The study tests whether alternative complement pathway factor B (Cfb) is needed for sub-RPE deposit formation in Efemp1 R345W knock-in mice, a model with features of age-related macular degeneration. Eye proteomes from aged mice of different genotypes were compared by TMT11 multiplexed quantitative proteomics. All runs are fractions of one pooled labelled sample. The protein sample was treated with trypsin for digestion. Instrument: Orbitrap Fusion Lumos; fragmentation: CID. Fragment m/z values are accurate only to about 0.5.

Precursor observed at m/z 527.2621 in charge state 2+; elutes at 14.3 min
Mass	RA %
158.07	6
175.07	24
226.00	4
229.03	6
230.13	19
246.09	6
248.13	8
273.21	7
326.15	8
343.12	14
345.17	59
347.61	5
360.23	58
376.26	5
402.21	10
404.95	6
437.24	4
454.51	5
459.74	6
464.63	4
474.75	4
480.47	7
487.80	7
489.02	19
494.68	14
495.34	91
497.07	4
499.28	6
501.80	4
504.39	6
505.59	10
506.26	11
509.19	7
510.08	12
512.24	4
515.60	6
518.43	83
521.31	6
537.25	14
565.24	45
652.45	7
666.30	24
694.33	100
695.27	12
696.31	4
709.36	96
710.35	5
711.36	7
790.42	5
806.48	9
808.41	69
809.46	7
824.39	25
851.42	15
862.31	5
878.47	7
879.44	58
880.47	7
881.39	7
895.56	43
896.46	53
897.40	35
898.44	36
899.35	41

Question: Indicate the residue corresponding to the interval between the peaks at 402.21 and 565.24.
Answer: Subtraction gives 163.03, which matches the residue mass of tyrosine (Y) (163.06).

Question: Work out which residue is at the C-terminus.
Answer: That is arginine (R).

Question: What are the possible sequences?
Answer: [TMT6plex]-DGYENAR (0.99)

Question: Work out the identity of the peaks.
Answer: y1 = 175.07; y2 = 246.09; y3 = 360.23; y5 = 652.45; y6 = 709.36; b1 = 345.17; b2 = 402.21; b3 = 565.24; b4 = 694.33; b5 = 808.41; b6 = 879.44; y1-NH3 = 158.07; y3-NH3 = 343.12; b5-H2O = 790.42; b6-NH3 = 862.31; a3 = 537.25; a4 = 666.30; a6 = 851.42; precursor-H2O²⁺ = 518.43; b4+i = 695.27; y6+i = 710.35; b5+i = 809.46; b6+i = 880.47

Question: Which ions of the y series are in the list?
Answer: y1, y2, y3, y5 and y6.